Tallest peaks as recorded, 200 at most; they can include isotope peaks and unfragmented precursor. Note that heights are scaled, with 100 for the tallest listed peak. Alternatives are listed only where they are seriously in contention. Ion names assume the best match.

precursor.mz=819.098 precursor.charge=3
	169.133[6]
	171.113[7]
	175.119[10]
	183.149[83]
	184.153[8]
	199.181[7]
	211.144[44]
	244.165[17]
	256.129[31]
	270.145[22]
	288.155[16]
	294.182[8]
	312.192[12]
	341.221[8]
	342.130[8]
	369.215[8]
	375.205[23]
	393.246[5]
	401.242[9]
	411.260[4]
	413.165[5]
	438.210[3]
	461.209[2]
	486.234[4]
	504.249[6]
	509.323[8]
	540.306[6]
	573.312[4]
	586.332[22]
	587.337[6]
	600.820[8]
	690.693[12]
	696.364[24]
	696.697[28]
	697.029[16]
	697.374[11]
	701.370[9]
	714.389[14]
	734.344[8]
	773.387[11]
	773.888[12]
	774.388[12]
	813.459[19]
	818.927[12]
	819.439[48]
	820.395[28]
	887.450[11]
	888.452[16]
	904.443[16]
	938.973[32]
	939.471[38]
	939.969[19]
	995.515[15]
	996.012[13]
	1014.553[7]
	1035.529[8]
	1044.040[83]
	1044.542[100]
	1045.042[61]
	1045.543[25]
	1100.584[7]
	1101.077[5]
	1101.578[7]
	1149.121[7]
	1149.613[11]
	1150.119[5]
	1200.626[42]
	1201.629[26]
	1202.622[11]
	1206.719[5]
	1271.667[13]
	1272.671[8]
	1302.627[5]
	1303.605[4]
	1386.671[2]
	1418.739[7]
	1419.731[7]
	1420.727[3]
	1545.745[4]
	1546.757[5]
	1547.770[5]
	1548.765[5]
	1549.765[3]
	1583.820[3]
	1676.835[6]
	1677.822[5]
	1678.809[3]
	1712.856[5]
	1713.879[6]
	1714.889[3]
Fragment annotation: y(3) +PMK at 375.205, y(4) +E at 504.249, y(6) +TE at 734.344, y(8) +GI at 904.443, y(11) +PAK at 1200.626, y(11)(2+) at 600.820, y(12) +A at 1271.667, y(13) +F at 1418.739, y(14) +E at 1547.770, y(15) +E at 1676.835, y(16)(2+) +V at 888.452, y(17)(2+) +T at 938.973, y(18)(2+) +L at 995.515, y(19)(2+) +P at 1044.040, y(20)(2+) +L at 1100.584, y(21)(2+) +P at 1149.121, b(3) +SAP at 256.129, b(4) +L at 369.215, y(4)-18 at 486.234, y(13)-17(2+) at 701.370, y(19)-17(2+) at 1035.529, a(4) at 341.221, internal GI at 171.113, internal PL-28 at 183.149, internal PL at 211.144, internal PLT-18 at 294.182, internal PLT at 312.192, internal PLTV at 411.260, internal PLTVE at 540.306, internal PL-28 M+1 at 184.153, y(17)(2+) M+1 at 939.471, y(17)(2+) M+2 at 939.969, y(18)(2+) M+1 at 996.012, y(19)(2+) M+1 at 1044.542, y(19)(2+) M+2 at 1045.042, y(19)(2+) M+3 at 1045.543, y(20)(2+) M+1 at 1101.077, y(20)(2+) M+2 at 1101.578, y(21)(2+) M+1 at 1149.613, y(21)(2+) M+2 at 1150.119, y(11) M+1 at 1201.629, y(12) M+1 at 1272.671, y(13) M+1 at 1419.731, y(13) M+2 at 1420.727, y(14) M+1 at 1548.765, y(14) M+2 at 1549.765
Candidates, best first:
1. SAPLPLTVEEFAPAKGITEEPMK (99%)
Formula: C111H179N25O35S
Calculated monoisotopic mass: 2454.2716 Da
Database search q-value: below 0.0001
Observed mass: 2454.272 Da

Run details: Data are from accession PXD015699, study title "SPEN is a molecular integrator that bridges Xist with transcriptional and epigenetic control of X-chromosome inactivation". Organism(s): Mus musculus. Recorded for this sample: material: nuclear extract; extract: GFP-trap immunoprecipitate. Digested with trypsin. Fragmentation: HCD; instrument: Q Exactive HF-X.